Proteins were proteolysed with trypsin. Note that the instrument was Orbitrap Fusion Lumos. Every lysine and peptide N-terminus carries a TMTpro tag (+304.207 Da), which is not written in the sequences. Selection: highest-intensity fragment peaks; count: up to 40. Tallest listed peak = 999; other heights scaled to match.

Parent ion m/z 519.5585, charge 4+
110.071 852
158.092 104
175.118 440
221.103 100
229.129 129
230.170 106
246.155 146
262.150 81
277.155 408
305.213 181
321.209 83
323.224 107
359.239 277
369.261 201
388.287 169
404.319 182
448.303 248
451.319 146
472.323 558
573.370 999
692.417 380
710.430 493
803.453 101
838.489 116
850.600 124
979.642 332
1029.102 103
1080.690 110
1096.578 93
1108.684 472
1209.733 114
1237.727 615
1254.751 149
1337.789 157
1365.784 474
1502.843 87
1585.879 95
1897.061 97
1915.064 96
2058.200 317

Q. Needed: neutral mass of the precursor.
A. The m/z less the proton mass (1.00728), all multiplied by 4, is 2074.205 Da.

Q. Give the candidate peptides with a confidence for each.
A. KLEEEQHTLLAR
Reliability: 99%

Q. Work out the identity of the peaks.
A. y5 573.370, imm. H 110.071, b5 1237.727, y4 472.323, y6 710.430, b6 1365.784, b4 1108.684, y1 175.118, y6-H2O 692.417, b3 979.642, y3 359.239, b1^2+ 369.261, intact tag 305.213, a6 1337.789, y2 246.155, y2-NH3 229.129, b2 850.600, y7 838.489, a5 1209.733, a4 1080.690, y1-NH3 158.092, b8-H2O 1585.879, y9 1096.578, b7 1502.843

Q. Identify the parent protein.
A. Inhibitor of nuclear factor kappa-B kinase-interacting protein (Ikbip, Q9DBZ1), residues 237 to 248.